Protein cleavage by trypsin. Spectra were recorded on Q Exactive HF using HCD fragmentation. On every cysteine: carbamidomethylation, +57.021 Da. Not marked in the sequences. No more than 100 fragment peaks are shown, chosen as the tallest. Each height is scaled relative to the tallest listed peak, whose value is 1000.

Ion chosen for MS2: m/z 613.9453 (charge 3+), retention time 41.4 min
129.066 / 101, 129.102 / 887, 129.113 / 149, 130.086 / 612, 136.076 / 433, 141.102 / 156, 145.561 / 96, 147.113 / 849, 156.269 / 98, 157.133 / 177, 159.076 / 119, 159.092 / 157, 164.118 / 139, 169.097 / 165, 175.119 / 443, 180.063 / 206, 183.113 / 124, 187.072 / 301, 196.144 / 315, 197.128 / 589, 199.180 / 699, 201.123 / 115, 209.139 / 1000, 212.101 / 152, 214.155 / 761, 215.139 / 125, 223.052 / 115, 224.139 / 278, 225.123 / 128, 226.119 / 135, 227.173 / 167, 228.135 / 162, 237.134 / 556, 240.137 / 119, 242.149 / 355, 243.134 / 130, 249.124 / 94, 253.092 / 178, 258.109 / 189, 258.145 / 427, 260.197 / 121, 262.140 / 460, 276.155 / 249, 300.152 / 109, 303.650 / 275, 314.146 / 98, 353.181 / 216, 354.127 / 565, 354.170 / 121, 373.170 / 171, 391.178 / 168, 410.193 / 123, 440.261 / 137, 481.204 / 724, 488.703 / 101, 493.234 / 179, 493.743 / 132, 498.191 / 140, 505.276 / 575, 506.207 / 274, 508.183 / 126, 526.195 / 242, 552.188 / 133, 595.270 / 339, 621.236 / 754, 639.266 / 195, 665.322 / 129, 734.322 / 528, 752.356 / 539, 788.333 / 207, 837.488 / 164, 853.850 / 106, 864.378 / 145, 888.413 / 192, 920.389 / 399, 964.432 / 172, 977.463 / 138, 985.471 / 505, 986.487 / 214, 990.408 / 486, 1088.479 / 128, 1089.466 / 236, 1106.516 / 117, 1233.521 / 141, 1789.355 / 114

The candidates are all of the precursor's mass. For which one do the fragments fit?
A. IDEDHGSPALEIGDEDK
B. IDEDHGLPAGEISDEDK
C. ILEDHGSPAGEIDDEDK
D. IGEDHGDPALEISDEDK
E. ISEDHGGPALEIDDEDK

Answer: C

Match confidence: 0.99
Ion assignments:
147.113: y1
262.140: y2
391.178: y3
506.207: y4
621.236: y5
734.322: y6
920.389: y8
1088.479: y10
227.173: b2
665.322: b6
752.356: b7
977.463: b10
1106.516: b11
129.102: y1-H2O
130.086: y1-NH3
373.170: y3-H2O
199.180: a2
226.119: internal PAG
258.109: internal AGE